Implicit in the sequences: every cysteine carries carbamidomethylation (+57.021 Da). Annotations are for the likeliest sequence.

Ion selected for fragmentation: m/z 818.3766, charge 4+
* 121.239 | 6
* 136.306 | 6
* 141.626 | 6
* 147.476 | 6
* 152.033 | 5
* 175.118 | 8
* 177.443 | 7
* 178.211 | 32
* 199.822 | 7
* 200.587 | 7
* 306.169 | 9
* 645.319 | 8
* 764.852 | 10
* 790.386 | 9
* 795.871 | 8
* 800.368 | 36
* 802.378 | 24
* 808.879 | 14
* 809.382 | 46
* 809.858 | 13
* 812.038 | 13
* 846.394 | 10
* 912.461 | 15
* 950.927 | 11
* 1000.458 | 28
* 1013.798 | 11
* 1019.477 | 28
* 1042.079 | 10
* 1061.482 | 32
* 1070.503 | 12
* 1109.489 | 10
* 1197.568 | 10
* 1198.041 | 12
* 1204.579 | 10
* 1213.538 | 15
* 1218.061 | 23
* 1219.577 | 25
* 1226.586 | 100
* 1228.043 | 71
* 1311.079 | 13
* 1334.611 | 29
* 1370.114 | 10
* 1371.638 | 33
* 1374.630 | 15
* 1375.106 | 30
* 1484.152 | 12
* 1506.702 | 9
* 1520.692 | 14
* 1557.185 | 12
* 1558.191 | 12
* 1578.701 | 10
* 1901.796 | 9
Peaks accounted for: 175.118 [y1 +R], 306.169 [z2 +FR], 800.368 [z15 2+], 950.927 [z18 2+ +GPM[Oxidation]], 1371.638 [c12], 1000.458 [c18 2+], 1109.489 [c20 2+ +M[Oxidation]A], 1213.538 [c22 2+ +AH], 1557.185 [c29 2+]
Proposed sequence: SEHYAAPQLHGYGPM[Oxidation]NVNM[Oxidation]AAHHGAGAFFR - 0.90
Elemental formula: C144H204N44O41S2
Mass error: +3.1 ppm
Explained intensity: 18%
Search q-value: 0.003
Observed mass: 3269.477 Da
Residues the ladder does not order: S1-Y12, G13-M15, N16-N18, M19-A20, A21-H22, H23-F28

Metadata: The sample: run type: standard; material: synthetic tryptic peptide pool. Recorded with EThcD fragmentation (instrument: Orbitrap Fusion ETD). The sample consists of synthetic peptides.